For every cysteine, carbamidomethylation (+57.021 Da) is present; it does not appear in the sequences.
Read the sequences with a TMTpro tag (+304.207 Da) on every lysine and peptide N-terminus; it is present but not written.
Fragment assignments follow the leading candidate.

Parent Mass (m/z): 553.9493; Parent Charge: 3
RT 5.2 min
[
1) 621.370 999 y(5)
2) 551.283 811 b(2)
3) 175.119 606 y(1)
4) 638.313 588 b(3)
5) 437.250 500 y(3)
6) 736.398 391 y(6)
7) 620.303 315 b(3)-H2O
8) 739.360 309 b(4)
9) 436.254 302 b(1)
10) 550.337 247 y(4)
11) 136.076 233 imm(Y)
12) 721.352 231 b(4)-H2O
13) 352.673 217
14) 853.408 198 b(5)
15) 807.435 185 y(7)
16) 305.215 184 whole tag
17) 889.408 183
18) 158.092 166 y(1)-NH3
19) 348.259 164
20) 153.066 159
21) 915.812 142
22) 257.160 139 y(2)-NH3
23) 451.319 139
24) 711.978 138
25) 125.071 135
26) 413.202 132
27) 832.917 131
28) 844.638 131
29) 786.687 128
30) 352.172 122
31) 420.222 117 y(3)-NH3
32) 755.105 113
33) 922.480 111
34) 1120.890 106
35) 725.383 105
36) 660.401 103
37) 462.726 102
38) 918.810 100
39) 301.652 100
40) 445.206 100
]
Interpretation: MDSTNADALYVR
Confidence: near certain
Chemical formula: C64[13C]7H115N17[15N]2O24S
Mass error: +0.1 ppm
Matched intensity: 70%
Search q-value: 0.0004
Taxon: Homo sapiens
Observed mass: 1658.826 Da

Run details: Source organism: Homo sapiens. Conditions of this sample: run type: fraction series; material: spinal cord tissue; extract: high-pH reversed-phase peptide fraction; fraction: 60. Protein digestion was performed with trypsin. MS2 spectra: HCD, acquired on Orbitrap Astral.